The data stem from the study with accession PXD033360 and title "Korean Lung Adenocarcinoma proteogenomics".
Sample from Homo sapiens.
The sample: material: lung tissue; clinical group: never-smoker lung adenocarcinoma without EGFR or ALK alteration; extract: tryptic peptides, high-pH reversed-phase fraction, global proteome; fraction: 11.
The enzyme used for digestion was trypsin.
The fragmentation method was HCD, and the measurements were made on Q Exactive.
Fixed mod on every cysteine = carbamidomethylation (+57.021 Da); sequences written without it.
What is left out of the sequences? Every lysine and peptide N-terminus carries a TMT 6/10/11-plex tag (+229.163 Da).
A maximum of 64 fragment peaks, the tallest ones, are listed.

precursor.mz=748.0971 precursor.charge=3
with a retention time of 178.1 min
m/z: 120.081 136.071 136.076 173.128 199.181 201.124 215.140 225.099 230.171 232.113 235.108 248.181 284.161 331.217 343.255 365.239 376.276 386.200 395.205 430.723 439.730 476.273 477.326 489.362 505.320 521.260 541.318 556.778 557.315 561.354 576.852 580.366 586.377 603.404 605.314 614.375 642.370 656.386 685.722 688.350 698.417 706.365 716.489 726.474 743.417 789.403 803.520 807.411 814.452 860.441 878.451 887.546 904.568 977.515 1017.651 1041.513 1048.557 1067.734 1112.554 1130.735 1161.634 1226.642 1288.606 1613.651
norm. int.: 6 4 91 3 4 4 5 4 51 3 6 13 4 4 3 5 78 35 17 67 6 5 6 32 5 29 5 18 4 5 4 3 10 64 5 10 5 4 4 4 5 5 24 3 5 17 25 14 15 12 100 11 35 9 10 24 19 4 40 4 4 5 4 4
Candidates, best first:
1. M(ox)VETTAYALLTSLNLK, very high
PTMs: oxidation on M1
Chemical formula: C95[13C]8H174N20[15N]2O30S
Theoretical neutral mass: 2241.2696 Da
Precursor error: -0.1 ppm
Explained intensity: 72%
Bonds covered: 14 of 15
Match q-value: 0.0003
Precursor neutral mass: 2241.269 Da
Residues whose order the peaks leave open: M1-V2
Fragment matches: 136.076 = Y immonium, 173.128 = int(SL-CO), 201.124 = int(SL), 215.140 = int(LT), 230.171 = cleaved tag, 235.108 = int(AY), 376.276 = y1, 476.273 = b2, 489.362 = y2, 541.318 = b3-CH4SO, 586.377 = y3-NH3, 603.404 = y3, 605.314 = b3, 642.370 = b4-CH4SO, 688.350 = b4-H2O, 706.365 = b4, 716.489 = y4, 743.417 = b5-CH4SO, 789.403 = b5-H2O, 803.520 = y5, 807.411 = b5, 814.452 = b6-CH4SO, 860.441 = b6-H2O, 878.451 = b6, 887.546 = y6-NH3, 904.568 = y6, 977.515 = b7-CH4SO, 1017.651 = y7, 1041.513 = b7, 1048.557 = b8-CH4SO, 1112.554 = b8, 1130.735 = y8, 1161.634 = b9-CH4SO